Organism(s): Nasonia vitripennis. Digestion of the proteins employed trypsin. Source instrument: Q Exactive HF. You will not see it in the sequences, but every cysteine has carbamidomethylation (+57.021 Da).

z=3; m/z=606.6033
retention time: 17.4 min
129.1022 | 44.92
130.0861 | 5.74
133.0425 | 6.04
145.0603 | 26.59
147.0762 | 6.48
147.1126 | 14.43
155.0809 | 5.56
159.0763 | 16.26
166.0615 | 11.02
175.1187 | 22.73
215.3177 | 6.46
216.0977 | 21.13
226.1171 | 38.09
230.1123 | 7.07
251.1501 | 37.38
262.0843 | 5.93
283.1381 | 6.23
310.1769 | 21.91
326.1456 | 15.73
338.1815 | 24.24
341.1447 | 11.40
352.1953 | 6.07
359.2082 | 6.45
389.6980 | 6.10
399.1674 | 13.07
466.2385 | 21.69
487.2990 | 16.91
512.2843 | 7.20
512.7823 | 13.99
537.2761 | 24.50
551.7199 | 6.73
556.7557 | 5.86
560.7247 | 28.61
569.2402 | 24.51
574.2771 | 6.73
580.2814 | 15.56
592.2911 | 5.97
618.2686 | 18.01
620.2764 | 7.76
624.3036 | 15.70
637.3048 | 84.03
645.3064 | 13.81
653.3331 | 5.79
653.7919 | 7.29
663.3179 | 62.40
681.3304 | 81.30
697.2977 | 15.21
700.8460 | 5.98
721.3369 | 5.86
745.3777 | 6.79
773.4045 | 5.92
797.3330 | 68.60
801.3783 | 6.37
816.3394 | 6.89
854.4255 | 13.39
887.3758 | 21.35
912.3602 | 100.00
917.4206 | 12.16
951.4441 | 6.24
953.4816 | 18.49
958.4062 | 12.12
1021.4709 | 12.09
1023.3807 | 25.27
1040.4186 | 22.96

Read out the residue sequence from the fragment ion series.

The precursor m/z of 606.6033 at charge 3+ translates to a neutral mass of 1816.788 Da.

Here is the y series, read from the C-terminus and starting from water plus a proton (19.018):
y1 175.1187: +156.1009 = R
y2 338.1815: +163.0628 = Y
y4 580.2814: +242.0999 = perhaps N + Q (order unknown)
y5 637.3048: +57.0234 = G
y6 797.3330: +160.0282 = C(+57.02)
y7 912.3602: +115.0272 = D
y8 1040.4186: +128.0584 = Q
MH+ minus the last y ion: 777.38 = an open gap

b ladder as read from the N-terminus, with a proton (1.007) as the base:
b2 251.1501: +250.1428 = perhaps H + L/I (order unknown)
b3 352.1953: +101.0452 = T
b(n) 466.2385: +114.0432 = perhaps N, or G + G
b(n) 537.2761: +71.0376 = A
b(n) 624.3036: +87.0275 = S
b(n) 681.3304: +57.0268 = G
b(n) 1021.4709: +340.1405 = an open gap

Across the two ladders, b 681.3304 to the complement of y 1040.4186: 97.05 = P

Reading, N- to C-terminus: {250.1428}T{114.0432}ASGPQDCG{242.0999}YR (unresolved stretches are given as masses).

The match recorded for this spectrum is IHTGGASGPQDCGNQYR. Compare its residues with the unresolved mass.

IH weighs 250.143, for the gap of 250.1428.
GG weighs 114.043, for the gap of 114.0432.
NQ weighs 242.102, for the gap of 242.0999.
Calculated mass 1816.791 Da; observed 1816.788 Da.

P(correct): 99%
Identified fragments:
ion	m/z
y1	175.1187
y2	338.1815
y4	580.2814
y5	637.3048
y6	797.3330
y6^2	399.1674
y7	912.3602
y8	1040.4186
y9^2	569.2402
b2	251.1501
b3	352.1953
b5	466.2385
b6	537.2761
b7	624.3036
b8	681.3304
b9^2	389.6980
b11	1021.4709
y5-17	620.2764
y8-17	1023.3807
y9-17^2	560.7247
b8-18	663.3179
a8	653.3331
SG internal	145.0603
GP internal	155.0809
TG internal	159.0763
TGG internal	216.0977
PQ internal	226.1171
GPQ internal	283.1381
PQD internal	341.1447
Imm-C(cam)	133.0425